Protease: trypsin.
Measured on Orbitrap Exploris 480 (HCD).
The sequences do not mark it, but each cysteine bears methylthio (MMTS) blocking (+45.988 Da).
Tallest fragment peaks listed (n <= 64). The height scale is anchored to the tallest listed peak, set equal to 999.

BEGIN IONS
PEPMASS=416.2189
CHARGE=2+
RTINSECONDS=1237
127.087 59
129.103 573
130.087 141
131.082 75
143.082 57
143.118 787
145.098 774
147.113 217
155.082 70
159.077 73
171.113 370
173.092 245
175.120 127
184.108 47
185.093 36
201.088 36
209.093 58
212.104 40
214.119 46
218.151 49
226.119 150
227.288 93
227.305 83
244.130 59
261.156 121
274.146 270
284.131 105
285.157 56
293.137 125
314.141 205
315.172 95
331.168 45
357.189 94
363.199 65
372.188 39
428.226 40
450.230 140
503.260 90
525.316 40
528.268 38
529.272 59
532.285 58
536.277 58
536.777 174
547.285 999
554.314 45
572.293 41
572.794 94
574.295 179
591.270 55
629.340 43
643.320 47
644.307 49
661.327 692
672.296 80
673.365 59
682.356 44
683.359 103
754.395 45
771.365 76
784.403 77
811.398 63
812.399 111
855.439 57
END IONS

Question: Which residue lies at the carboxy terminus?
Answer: Arginine (R)

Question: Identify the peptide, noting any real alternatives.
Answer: AVNPSTSR (0.98)

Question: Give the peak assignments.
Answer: 175.12: y1, 363.20: y3, 450.23: y4, 547.29: y5, 274.15: y5(2+), 661.33: y6, 331.17: y6(2+), 171.11: b2, 285.16: b3, 529.27: y5-H2O, 643.32: y6-H2O, 644.31: y6-NH3, 372.19: y7-NH3(2+), 143.12: a2, 184.11: internal NP-CO, 185.09: internal PS, 212.10: internal NP, 214.12: internal VN

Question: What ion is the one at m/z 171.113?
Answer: You are looking at b2 at m/z 171.113, which corresponds to the first 2 residues (AV), charge 1+.